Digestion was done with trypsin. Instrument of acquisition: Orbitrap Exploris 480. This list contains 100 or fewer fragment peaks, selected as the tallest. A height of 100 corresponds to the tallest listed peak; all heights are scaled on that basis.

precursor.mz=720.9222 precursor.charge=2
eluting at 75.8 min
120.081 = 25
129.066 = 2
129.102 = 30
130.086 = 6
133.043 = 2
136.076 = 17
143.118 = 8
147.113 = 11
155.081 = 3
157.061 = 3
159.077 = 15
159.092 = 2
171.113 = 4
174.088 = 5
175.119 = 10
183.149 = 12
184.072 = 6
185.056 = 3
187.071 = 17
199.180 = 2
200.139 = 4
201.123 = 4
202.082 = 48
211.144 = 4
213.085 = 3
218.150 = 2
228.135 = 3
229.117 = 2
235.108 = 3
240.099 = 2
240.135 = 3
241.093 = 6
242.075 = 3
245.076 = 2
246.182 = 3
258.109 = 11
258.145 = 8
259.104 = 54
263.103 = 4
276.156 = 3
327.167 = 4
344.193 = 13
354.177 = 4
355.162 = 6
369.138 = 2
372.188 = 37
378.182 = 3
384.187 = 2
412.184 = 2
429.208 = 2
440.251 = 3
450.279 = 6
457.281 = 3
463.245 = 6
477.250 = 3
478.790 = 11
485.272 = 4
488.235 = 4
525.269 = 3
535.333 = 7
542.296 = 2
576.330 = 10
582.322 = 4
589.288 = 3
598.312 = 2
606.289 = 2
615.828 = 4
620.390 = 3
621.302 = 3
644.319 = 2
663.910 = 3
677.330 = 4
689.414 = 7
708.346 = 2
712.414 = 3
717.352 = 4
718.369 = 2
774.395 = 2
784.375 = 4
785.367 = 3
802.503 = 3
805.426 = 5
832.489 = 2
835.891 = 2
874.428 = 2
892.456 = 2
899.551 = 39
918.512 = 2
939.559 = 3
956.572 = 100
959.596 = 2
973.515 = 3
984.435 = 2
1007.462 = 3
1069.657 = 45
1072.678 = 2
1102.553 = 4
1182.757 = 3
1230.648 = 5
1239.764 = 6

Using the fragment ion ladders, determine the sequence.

Given a precursor m/z of 720.9222 and a charge of 2+, the neutral mass equals 1439.830 Da.

With water plus a proton (19.018) as the starting point, the y ladder from the C-terminus reads:
y1 175.119: +156.101 = R
y3 463.245: +288.126 = tentatively C(+57.02) + K, order unknown
y4 576.330: +113.085 = L/I
y5 689.414: +113.084 = L/I
y6 802.503: +113.089 = L/I
y7 899.551: +97.048 = P
y8 956.572: +57.021 = G
y9 1069.657: +113.085 = L/I
y11 1239.764: +170.107 = tentatively A + V, or G + L/I, order unknown
From the final y ion to the whole peptide (MH+): 201.07 = tentatively N + S, order unknown

The b series is read from the N-terminus and starts from a proton (1.007):
b2 202.082: +201.075 = tentatively N + S, order unknown
b3 259.104: +57.022 = G
b4 372.188: +113.084 = L/I
b5 485.272: +113.084 = L/I
b6 542.296: +57.024 = G

Reading, N- to C-terminus: [gap 201.075]GLLGPLLL[gap 288.126]R (unresolved stretches are given as masses). Any L could be I.

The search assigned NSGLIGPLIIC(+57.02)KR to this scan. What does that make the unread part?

201.075 = NS (calculated 201.075)
288.126 = C(+57.02)K (calculated 288.126)
Peptide mass: 1439.828 Da (calculated).

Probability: 99%
Fragment ions:
mz,ion
956.572,y(8)
259.104,b(3)
202.082,b(2)
1069.657,y(9)
899.551,y(7)
372.188,b(4)
344.193,a(4)
183.149,int PL-CO
478.790,y(8)²⁺
576.330,y(4)
175.119,y(1)
258.145,int SGL
143.118,int GL-CO
535.333,y(9)²⁺
689.414,y(5)
241.093,b(3)-H2O
355.162,b(4)-NH3
463.245,y(3)
184.072,b(2)-H2O
450.279,y(7)²⁺
1239.764,y(11)
174.088,a(2)
171.113,int GL
211.144,int PL
485.272,b(5)
354.177,b(4)-H2O
712.414,precursor-NH3²⁺
185.056,b(2)-NH3
457.281,a(5)
620.390,y(11)²⁺
242.075,b(3)-NH3
525.269,b(6)-NH3
240.135,int SGL-H2O
155.081,int GP
802.503,y(6)
542.296,b(6)
133.043,C(cam) immonium